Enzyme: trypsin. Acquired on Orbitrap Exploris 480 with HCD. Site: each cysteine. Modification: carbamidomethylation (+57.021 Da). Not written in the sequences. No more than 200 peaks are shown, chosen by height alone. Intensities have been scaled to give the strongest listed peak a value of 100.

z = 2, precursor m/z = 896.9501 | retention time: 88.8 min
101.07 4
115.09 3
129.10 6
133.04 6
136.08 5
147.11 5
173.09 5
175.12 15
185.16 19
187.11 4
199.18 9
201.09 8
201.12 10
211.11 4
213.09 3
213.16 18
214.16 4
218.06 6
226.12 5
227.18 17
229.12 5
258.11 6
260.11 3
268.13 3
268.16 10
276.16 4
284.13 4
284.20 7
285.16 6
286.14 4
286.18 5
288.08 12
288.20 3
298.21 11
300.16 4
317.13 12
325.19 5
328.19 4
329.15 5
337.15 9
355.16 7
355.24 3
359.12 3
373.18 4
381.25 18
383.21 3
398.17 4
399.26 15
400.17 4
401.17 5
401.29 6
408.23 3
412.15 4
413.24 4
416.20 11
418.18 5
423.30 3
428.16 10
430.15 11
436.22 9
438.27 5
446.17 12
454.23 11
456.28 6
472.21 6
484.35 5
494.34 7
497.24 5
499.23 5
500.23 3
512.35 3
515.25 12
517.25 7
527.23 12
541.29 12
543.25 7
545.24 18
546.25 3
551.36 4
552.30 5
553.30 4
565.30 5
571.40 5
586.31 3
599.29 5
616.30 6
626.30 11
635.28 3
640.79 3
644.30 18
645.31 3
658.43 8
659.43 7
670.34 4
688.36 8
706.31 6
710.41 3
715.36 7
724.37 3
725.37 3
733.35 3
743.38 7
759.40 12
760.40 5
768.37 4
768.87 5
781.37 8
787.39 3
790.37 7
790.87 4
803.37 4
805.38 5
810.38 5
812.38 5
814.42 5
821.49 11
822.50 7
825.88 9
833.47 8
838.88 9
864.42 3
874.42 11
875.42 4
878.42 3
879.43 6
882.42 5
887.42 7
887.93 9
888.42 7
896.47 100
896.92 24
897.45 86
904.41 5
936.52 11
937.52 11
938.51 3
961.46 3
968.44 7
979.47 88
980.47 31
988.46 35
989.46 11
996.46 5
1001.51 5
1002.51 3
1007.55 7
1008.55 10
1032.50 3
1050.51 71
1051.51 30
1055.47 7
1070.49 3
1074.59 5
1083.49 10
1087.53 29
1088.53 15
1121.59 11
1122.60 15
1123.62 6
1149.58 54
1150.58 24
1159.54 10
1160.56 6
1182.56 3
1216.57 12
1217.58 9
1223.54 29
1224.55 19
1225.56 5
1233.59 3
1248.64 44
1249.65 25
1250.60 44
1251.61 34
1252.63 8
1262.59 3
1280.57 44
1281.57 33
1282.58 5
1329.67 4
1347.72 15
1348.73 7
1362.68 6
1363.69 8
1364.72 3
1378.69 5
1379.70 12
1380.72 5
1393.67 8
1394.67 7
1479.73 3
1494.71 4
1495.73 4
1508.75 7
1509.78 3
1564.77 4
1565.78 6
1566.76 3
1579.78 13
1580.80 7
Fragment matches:
- 147.11: y1
- 276.16: y2
- 552.30: y4
- 781.37: y7
- 882.42: y8
- 979.47: y9
- 1050.51: y10
- 1149.58: y11
- 1248.64: y12
- 1347.72: y13
- 1564.77: y15
- 229.12: b2
- 286.14: b3
- 446.17: b4
- 545.24: b5
- 644.30: b6
- 743.38: b7
- 814.42: b8
- 129.10: y1-H2O
- 864.42: y8-H2O
- 961.46: y9-H2O
- 1032.50: y10-H2O
- 517.25: y10-NH3^2
- 211.11: b2-H2O
- 268.13: b3-H2O
- 428.16: b4-H2O
- 527.23: b5-H2O
- 626.30: b6-H2O
- 725.37: b7-H2O
- 201.12: a2
- 418.18: a4
- 887.93: precursor-H2O^2
- 268.16: int. VAP
- 298.21: int. VVV
- 317.13: int. VGC
- 416.20: int. VGCV
- 133.04: imm. C(cam)
- 136.08: imm. Y
- 546.25: b5 13C
- 645.31: b6 13C
- 888.42: precursor-H2O^2 13C
- 980.47: y9 13C
- 1051.51: y10 13C
- 1150.58: y11 13C
- 1249.65: y12 13C
- 1348.73: y13 13C
- 1565.78: y15 13C
Best candidate: EVGCVVVAPTGGDYLEK
Reliability: 60%
Runners-up: EVGCVVVAPTGGDYIEK (30%)
The I/L forms fit the peaks equally well.
Apparently also in the isolation window: IVAEQENADYSGIIIR (2+), giving y1 175.12, b2 213.16, b3 284.20, y2 288.20, y3 401.29, b4 413.24, y6 658.43, b6 670.34, y7 821.49, y9 1007.55, y10 1121.59, y12 1378.69